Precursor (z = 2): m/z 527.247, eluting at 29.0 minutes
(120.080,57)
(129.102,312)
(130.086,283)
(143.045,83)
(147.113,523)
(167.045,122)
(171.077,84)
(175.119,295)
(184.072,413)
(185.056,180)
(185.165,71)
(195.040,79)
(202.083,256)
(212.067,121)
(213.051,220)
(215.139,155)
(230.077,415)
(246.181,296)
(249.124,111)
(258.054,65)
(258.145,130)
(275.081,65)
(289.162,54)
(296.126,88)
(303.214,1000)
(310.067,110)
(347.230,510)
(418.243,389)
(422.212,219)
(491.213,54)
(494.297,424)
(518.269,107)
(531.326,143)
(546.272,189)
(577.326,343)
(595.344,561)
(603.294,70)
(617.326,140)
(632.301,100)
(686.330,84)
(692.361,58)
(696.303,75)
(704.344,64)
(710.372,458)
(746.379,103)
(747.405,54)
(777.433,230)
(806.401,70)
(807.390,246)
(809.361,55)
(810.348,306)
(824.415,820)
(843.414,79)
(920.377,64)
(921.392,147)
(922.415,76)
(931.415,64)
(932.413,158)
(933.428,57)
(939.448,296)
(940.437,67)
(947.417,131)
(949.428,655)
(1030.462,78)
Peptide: NDNDTFTVK, very strong
Cleavages seen: 8 of 8 | Order taken from the database: none
Peak labels:
- imm. F, 120.08
- y1-18, 129.10
- y1-17, 130.09
- y1, 147.11
- a2, 202.08
- b2-18, 212.07
- b2-17, 213.05
- b2, 230.08
- y2, 246.18
- int. TF, 249.12
- y3, 347.23
- y4, 494.30
- y5, 595.34
- y6-18, 692.36
- y6, 710.37
- y7-18, 806.40
- y7-17, 807.39
- y7, 824.42
- y8-17, 922.42
- y8, 939.45

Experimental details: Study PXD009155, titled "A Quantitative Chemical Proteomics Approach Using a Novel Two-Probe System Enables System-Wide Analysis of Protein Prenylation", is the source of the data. The study's record names Homo sapiens and Mus musculus. Proteins were subjected to digestion with trypsin. Spectra from Q Exactive.